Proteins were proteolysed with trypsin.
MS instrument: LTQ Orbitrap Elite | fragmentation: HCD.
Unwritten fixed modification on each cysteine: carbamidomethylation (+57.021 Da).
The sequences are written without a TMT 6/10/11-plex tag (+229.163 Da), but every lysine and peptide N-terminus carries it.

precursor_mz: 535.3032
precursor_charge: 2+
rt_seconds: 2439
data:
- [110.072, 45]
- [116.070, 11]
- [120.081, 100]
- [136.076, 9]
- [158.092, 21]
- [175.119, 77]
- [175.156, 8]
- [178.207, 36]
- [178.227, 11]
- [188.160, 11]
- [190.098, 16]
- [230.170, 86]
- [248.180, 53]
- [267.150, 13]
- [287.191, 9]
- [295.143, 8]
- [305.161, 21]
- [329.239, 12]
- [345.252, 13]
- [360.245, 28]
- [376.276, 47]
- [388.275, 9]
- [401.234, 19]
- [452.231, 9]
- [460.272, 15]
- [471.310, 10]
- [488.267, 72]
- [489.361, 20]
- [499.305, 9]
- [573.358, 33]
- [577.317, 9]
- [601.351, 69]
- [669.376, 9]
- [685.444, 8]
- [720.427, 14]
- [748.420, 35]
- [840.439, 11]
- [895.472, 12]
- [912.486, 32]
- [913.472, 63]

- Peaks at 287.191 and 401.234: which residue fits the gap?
  The match is asparagine (N): gap 114.043, residue mass 114.043.

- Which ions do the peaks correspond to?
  {"175.12": "y(1)", "669.38": "y(5)", "287.19": "b(1)", "401.23": "b(2)", "488.27": "b(3)", "601.35": "b(4)", "748.42": "b(5)", "158.09": "y(1)-NH3", "305.16": "y(2)-NH3", "452.23": "y(3)-NH3", "460.27": "a(3)", "573.36": "a(4)", "720.43": "a(5)", "267.15": "int FF-CO", "295.14": "int FF", "120.08": "immonium F", "230.17": "cleaved tag"}

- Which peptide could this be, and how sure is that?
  {"GNSLFFR": "99%"}

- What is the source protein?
  Mitochondrial carrier homolog 2 (Mtch2, Q791V5), residues 281 to 287.

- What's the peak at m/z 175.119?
  Peak m/z 175.119 -> y(1): the last residue (R), charge 1+.

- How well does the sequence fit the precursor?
  Calculation gives m/z 535.3032, hence an error of -0.1 ppm.